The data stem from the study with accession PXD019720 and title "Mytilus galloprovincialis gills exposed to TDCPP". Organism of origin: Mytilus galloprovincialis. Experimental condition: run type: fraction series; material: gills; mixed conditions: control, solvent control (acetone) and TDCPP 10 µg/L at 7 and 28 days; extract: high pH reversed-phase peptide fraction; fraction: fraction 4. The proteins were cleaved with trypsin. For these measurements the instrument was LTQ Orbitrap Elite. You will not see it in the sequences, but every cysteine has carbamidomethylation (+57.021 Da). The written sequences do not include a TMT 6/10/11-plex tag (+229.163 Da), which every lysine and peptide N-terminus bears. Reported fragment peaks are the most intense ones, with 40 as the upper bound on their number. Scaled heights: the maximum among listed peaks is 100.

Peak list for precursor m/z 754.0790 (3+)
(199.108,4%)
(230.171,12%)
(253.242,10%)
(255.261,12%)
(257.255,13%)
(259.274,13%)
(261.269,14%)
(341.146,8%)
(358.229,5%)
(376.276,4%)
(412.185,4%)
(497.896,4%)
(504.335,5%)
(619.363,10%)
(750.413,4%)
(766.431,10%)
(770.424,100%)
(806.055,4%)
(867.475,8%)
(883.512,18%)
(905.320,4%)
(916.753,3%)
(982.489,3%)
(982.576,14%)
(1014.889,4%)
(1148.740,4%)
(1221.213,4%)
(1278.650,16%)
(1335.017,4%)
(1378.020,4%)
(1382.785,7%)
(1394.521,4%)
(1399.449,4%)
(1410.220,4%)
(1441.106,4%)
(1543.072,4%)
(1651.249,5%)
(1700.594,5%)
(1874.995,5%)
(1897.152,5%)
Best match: QSPIDIVPENATFDQK
Match probability: 99%
Molecular formula: C95[13C]8H164N22[15N]2O32 | Calculated mass: 2259.2153 Da | Precursor mass error: -0.0 ppm | Bonds covered: 9 of 15 | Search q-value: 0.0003 | Protein match: Carbonic anhydrase (MGAL_10B056344, A0A8B6EJ38) | Neutral mass: 2259.215 Da
Labelled peaks: b5 = 770.424; b6 = 883.512; y9 = 1278.650; b7 = 982.576; whole tag = 230.171; y4 = 766.431; y3 = 619.363; PEN internal = 341.146; y5 = 867.475; y2 = 504.335; b1 = 358.229; PENA internal = 412.185; y1 = 376.276